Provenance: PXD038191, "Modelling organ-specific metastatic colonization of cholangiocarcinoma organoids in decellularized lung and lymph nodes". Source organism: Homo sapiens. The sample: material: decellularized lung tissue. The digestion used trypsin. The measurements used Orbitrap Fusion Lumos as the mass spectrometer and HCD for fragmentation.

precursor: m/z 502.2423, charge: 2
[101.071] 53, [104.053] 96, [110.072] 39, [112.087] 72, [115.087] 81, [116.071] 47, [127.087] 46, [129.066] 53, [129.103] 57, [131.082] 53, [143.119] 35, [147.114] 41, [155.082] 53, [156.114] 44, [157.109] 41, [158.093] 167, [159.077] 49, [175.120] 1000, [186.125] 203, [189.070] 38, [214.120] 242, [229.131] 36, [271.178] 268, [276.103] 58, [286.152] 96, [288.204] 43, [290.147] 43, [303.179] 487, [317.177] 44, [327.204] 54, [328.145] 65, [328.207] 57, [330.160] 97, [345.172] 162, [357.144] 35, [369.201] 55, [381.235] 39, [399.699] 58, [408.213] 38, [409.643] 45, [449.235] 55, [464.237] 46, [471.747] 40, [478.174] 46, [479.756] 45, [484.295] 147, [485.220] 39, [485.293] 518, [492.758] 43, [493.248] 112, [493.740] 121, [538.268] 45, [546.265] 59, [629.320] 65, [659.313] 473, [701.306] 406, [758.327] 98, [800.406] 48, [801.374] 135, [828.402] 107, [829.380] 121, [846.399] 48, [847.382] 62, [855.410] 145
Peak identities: internal GA-28 at 101.071 | imm M at 104.053 | imm R-17 at 112.087 | internal GA at 129.066 | y1-18 at 157.109 | y1-17 at 158.093 | y1 at 175.120 | b2 at 189.070 | y2-17 at 229.131 | y3-17 at 286.152 | y3 at 303.179 | a3 at 317.177 | b3-17 at 328.145 | y7(2+) at 330.160 | b3 at 345.172 | internal P[+15.9949]GAD at 357.144 | y8-17(2+) at 399.699 | y8(2+) at 408.213 | y6 at 546.265 | y7 at 659.313 | b7 at 701.306 | b8 at 758.327 | y9-17 at 855.410
Proposed sequence: MGRP[+15.9949]GADGAR (0.90)
Monoisotopic mass: 1002.4665 Da
Share of listed intensity explained: 52%
Bonds covered: 6 of 9
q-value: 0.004
Source protein: Collagen alpha-3(V) chain (COL5A3, P25940)
Measured neutral mass: 1002.470 Da
Order not fixed by the main ion series: M1-G2, G5-D7